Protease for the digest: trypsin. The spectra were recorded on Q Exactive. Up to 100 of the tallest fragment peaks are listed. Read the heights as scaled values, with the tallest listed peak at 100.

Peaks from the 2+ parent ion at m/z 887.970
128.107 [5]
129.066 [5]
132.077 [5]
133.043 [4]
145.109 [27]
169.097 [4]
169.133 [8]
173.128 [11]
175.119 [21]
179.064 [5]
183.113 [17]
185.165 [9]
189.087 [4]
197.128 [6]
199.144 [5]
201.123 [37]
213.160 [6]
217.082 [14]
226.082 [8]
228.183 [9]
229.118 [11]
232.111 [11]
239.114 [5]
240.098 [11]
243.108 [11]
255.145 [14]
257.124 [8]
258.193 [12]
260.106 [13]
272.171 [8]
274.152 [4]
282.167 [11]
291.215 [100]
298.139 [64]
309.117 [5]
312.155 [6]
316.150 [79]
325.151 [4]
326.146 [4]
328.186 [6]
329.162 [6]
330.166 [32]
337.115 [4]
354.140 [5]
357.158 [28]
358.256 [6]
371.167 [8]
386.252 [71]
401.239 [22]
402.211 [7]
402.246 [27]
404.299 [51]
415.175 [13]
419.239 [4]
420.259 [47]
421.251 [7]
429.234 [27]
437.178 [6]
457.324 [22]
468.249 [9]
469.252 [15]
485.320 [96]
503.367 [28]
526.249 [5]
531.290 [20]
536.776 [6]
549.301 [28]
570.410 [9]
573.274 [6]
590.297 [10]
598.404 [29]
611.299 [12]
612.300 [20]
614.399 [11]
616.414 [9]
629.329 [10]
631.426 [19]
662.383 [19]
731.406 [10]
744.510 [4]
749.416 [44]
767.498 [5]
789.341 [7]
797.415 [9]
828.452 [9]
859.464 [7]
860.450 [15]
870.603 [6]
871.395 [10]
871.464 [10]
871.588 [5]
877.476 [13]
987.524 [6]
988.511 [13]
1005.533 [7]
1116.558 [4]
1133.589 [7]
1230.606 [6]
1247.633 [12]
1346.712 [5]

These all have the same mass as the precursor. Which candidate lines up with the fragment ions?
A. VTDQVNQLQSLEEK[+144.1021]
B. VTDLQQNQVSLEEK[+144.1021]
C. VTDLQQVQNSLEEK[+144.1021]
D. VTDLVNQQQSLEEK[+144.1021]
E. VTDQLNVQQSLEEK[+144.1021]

The answer is VTDLVNQQQSLEEK[+144.1021], option D.

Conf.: almost certain
Annotated peaks:
mz,ion
291.215,y1
420.259,y2
549.301,y3
662.383,y4
749.416,y5
877.476,y6
1005.533,y7
1133.589,y8
1247.633,y9
1346.712,y10
201.123,b2
316.150,b3
429.234,b4
402.246,y2-H2O
531.290,y3-H2O
731.406,y5-H2O
859.464,y6-H2O
860.450,y6-NH3
987.524,y7-H2O
988.511,y7-NH3
1116.558,y8-NH3
1230.606,y9-NH3
183.113,b2-H2O
298.139,b3-H2O
173.128,a2
401.239,a4
312.155,int. TDL-H2O
328.186,int. DLV
330.166,int. TDL
371.167,int. NQQ
145.109,tag ion